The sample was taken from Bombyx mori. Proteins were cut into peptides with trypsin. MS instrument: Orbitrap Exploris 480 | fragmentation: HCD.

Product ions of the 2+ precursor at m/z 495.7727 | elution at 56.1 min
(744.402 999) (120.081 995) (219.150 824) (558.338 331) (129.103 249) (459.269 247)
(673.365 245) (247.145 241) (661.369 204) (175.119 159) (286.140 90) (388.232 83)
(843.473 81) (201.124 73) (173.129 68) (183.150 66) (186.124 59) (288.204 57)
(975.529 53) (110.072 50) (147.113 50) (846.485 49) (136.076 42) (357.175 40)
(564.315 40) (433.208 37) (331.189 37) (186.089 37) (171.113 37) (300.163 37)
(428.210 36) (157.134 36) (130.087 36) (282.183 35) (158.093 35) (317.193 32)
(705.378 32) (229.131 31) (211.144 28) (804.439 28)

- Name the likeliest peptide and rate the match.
    FVADVAAAAR (prob. 0.99)

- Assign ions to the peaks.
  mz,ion
120.081,immonium F
158.093,y1-NH3+
171.113,internal VA
175.119,y1+
219.150,a2+
247.145,b2+
286.140,internal VAD
317.193,y3+
357.175,internal ADVA
388.232,y4+
433.208,b4+
459.269,y5+
558.338,y6+
673.365,y7+
744.402,y8+
843.473,y9+

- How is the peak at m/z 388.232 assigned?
  The peak at m/z 388.232 belongs to y4+, i.e. the last 4 residues (AAAR), charge 1+.

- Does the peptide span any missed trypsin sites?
  No, none.